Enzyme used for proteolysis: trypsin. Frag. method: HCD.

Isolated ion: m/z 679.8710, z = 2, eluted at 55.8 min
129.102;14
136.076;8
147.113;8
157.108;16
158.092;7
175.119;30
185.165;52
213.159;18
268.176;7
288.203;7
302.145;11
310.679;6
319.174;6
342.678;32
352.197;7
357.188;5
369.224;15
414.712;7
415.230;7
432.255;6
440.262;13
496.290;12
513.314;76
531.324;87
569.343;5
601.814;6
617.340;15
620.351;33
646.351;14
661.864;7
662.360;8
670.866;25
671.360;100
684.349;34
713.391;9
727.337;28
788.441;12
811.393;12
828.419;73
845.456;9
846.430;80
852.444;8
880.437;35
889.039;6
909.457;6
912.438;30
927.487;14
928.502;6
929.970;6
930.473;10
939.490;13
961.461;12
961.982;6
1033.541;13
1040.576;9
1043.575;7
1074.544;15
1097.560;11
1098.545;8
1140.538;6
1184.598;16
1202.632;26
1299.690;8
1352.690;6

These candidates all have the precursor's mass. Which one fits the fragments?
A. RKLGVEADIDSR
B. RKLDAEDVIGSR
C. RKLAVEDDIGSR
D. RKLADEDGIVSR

Final answer: B, RKLDAEDVIGSR.

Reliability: 99%
Fragment ions: 175.119 -> y1, 319.174 -> y3, 432.255 -> y4, 531.324 -> y5, 646.351 -> y6, 846.430 -> y8, 961.461 -> y9, 1074.544 -> y10, 1202.632 -> y11, 601.814 -> y11++, 513.314 -> b4, 713.391 -> b6, 828.419 -> b7, 414.712 -> b7++, 927.487 -> b8, 1040.576 -> b9, 157.108 -> y1-H2O, 158.092 -> y1-NH3, 302.145 -> y3-NH3, 415.230 -> y4-NH3, 268.176 -> b2-NH3, 496.290 -> b4-NH3, 811.393 -> b7-NH3, 670.866 -> precursor-H2O++, 671.360 -> precursor-NH3++, 185.165 -> int VI-CO, 213.159 -> int VI